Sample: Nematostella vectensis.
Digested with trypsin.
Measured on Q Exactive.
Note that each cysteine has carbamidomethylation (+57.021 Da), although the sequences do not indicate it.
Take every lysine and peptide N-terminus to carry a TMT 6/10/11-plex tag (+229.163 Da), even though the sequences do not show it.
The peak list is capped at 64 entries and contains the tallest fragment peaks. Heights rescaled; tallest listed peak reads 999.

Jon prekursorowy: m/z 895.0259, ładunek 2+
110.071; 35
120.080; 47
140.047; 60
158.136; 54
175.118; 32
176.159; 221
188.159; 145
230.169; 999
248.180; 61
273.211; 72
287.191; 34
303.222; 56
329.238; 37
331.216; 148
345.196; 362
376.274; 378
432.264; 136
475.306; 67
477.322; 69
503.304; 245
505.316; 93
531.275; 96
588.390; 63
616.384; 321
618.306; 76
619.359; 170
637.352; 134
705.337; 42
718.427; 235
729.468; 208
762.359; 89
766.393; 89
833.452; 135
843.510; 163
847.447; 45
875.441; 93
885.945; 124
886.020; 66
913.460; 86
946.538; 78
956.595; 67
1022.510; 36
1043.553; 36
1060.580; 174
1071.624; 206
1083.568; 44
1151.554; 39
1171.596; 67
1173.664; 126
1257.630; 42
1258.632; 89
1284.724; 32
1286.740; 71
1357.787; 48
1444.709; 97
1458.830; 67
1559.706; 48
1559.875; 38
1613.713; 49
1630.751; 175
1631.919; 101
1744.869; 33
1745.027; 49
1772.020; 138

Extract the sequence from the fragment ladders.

The precursor ion at m/z 895.0259 carries charge 2+, so its neutral mass is 1788.037 Da.

y series, read from the C-terminus, beginning at water plus a proton (19.018):
y1 376.274: +357.256 = K(+229.16)
y2 505.316: +129.042 = E
y3 619.359: +114.043 = N
y4 718.427: +99.068 = V
y5 833.452: +115.025 = D
y6 946.538: +113.086 = L/I
y7 1060.580: +114.042 = N
y8 1173.664: +113.084 = L/I
y9 1286.740: +113.076 = L/I
y10 1357.787: +71.047 = A
y11 1458.830: +101.043 = T
Interval from the last y ion to the full peptide (MH+): 330.21 = T with the terminal +229.16

b ladder, read from the N-terminal end, beginning with a proton (1.007):
b1 331.216: +330.209 = T with the terminal +229.16
b2 432.264: +101.048 = T
b3 503.304: +71.040 = A
b4 616.384: +113.080 = L/I
b5 729.468: +113.084 = L/I
b6 843.510: +114.042 = N
b7 956.595: +113.085 = L/I
b8 1071.624: +115.029 = D
b10 1284.724: +213.100 = a gap that may be N + V (this step gives no order)
Beyond the last b ion, up to the whole peptide (MH+, less water): 486.31 = a gap that may be E + K(+229.16) (this step gives no order)

Matched to TTALLNLDVNEK, 1788.040 Da calc. Telling L from I takes more than these masses.

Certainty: 99%
Peak labels:
| m/z | ion |
|---|---|
| 230.17 | intact tag |
| 303.22 | a1 |
| 331.22 | b1 |
| 376.27 | y1 |
| 432.26 | b2 |
| 475.31 | a3 |
| 503.30 | b3 |
| 505.32 | y2 |
| 588.39 | a4 |
| 616.38 | b4 |
| 619.36 | y3 |
| 718.43 | y4 |
| 729.47 | b5 |
| 833.45 | y5 |
| 843.51 | b6 |
| 886.02 | prec-H2O++ |
| 946.54 | y6 |
| 956.60 | b7 |
| 1043.55 | y7-NH3 |
| 1060.58 | y7 |
| 1071.62 | b8 |
| 1173.66 | y8 |
| 1284.72 | b10 |
| 1286.74 | y9 |
| 1357.79 | y10 |
| 1458.83 | y11 |